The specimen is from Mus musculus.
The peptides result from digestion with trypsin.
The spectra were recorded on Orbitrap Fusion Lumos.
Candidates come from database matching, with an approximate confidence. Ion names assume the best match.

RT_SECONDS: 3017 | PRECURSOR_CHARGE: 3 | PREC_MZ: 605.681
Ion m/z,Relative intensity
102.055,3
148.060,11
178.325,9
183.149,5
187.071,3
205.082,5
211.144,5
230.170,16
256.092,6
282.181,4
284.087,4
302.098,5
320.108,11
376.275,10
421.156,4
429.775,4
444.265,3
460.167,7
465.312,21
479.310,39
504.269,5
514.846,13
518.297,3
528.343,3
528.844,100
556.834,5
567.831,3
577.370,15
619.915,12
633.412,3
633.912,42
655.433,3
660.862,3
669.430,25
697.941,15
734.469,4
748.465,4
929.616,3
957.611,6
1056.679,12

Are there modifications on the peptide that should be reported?
Yes, the peptide is modified: a TMT 6/10/11-plex tag on the N-terminus and a TMT 6/10/11-plex tag on K3.

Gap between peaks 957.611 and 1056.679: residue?
Gap 99.068: valine (V), residue mass 99.068.

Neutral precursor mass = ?
1814.021 Da, which is the difference m/z − 1.00728 multiplied by 3.

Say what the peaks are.
148.06  y1
205.08  y2
320.11  y3
421.16  y4
444.27  b2
429.78  b4²⁺
957.61  b5
479.31  b5²⁺
1056.68  b6
528.84  b6²⁺
577.37  b7²⁺
633.91  b8²⁺
669.43  b9²⁺
697.94  b10²⁺
748.47  b11²⁺
187.07  y2-H2O
302.10  y3-H2O
460.17  y5-H2O
929.62  a5
183.15  internal-PL-CO
211.14  internal-PL
282.18  internal-PLA
102.06  imm. E
230.17  cleaved tag

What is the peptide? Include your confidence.
- (+229.16)-VDK(+229.16)GVVPLAGTDGE	confident

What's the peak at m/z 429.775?
The annotation at m/z 429.775 is b4²⁺, which stands for the first 4 residues (VDKG), charge 2+.

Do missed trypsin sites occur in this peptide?
1, on the C-terminal side of K3.